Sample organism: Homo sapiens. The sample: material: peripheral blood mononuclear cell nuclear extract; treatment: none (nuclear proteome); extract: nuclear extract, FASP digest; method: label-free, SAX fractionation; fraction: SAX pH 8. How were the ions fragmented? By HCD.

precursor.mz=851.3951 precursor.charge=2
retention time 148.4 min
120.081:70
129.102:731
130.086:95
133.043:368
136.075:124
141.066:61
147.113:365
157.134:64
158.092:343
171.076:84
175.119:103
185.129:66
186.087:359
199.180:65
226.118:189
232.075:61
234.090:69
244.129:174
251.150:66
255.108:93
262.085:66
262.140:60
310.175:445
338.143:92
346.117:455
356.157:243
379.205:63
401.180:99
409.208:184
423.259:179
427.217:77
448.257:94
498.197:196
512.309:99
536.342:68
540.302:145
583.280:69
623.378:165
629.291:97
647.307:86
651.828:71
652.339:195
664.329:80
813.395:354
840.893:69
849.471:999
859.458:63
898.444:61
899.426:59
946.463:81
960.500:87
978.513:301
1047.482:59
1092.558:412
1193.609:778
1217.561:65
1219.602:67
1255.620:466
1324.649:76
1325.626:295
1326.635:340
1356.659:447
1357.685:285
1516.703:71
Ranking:
  NAC[Carbamidomethyl]TYNEPESLIYK, probability 0.99
Calculated monoisotopic mass: 1700.7716 Da
Error: +2.4 ppm
Backbone bonds with an ion: 11 of 13
From protein: Protein polybromo-1 (PBRM1, Q86U86)
Residues: 734-747
Protein's organism: Homo sapiens
Neutral mass: 1700.776 Da
Order taken from the database: N1-A2, P8-E9
What each peak is: y1-H2O at 129.102; y1-NH3 at 130.086; imm(C(cam)) at 133.043; imm(Y) at 136.075; y1 at 147.113; a2 at 158.092; b2 at 186.087; internal AC[Carbamidomethyl] at 232.075; internal C[Carbamidomethyl]T-CO at 234.090; internal C[Carbamidomethyl]T at 262.085; y2 at 310.175; b3 at 346.117; y3 at 423.259; internal PESL at 427.217; y4 at 536.342; internal PESLI at 540.302; y5 at 623.378; y7 at 849.471; y8-H2O at 960.500; y8 at 978.513; y9 at 1092.558; y10 at 1255.620; y11 at 1356.659; y12 at 1516.703